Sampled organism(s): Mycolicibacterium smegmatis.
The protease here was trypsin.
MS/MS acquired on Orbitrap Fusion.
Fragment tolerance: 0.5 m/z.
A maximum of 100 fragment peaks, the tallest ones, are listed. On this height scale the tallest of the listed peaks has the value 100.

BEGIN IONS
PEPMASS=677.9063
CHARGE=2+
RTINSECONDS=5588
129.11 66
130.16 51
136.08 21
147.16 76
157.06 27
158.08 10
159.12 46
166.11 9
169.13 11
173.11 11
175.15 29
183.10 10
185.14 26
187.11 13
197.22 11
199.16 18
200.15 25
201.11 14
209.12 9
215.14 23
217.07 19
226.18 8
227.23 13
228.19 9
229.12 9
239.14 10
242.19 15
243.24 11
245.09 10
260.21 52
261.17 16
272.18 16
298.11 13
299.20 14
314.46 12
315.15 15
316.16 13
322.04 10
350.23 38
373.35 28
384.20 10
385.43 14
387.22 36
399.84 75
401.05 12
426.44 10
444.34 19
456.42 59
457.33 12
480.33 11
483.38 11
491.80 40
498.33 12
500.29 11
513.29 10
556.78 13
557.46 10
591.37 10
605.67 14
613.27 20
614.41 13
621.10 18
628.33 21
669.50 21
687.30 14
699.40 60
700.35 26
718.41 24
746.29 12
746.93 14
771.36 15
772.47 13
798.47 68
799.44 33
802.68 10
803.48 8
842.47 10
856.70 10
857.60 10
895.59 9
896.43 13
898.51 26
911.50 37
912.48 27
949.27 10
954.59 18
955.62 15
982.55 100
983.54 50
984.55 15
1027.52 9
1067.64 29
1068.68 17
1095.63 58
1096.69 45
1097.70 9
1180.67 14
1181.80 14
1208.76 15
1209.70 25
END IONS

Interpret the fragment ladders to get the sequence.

The precursor at m/z 677.9063 with charge 2+ has a neutral mass of 1353.798 Da.

y fragments, read from the C-terminus, starting with one water and one proton (19.018):
y1 147.16: +128.14 = K/Q
y2 260.21: +113.05 = L/I
y3 373.35: +113.14 = L/I
y4 444.34: +70.99 = A
y5 557.46: +113.12 = L/I
How far from the last y ion to MH+? 797.35 = a gap, not read here

b ions read from the N-terminal end; the starting point is a proton (1.007):
b2 272.18: +271.17 = a gap consistent with D + R
b3 387.22: +115.04 = D
b4 500.29: +113.07 = L/I
b5 628.33: +128.04 = K/Q
b6 699.40: +71.07 = A
b7 798.47: +99.07 = V
b8 911.50: +113.03 = L/I
b9 982.55: +71.05 = A
b10 1095.63: +113.08 = L/I
b11 1208.76: +113.13 = L/I
End of the b ladder to MH+ - H2O: 128.03 = K/Q

Result: [271.17]DL(K/Q)AVLALL(K/Q), incomplete where a mass is shown. Mass does not tell L from I, so L stands for either.

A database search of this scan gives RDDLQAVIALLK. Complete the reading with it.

RD weighs 271.128, for the gap of 271.17.
Peptide mass: 1353.798 Da (calculated).

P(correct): 99%
Peak assignments:
- a1, 129.11
- y1, 147.16
- y2-H2O, 242.19
- y2, 260.21
- b2, 272.18
- b6++, 350.23
- y3, 373.35
- b3, 387.22
- b7++, 399.84
- y4, 444.34
- b8++, 456.42
- b9++, 491.80
- b4, 500.29
- y5, 557.46
- b5, 628.33
- b6, 699.40
- b6 isotope, 700.35
- b7, 798.47
- b7 isotope, 799.44
- b8, 911.50
- b8 isotope, 912.48
- b9, 982.55
- b9 isotope, 983.54
- b10, 1095.63
- b10 isotope, 1096.69
- b11, 1208.76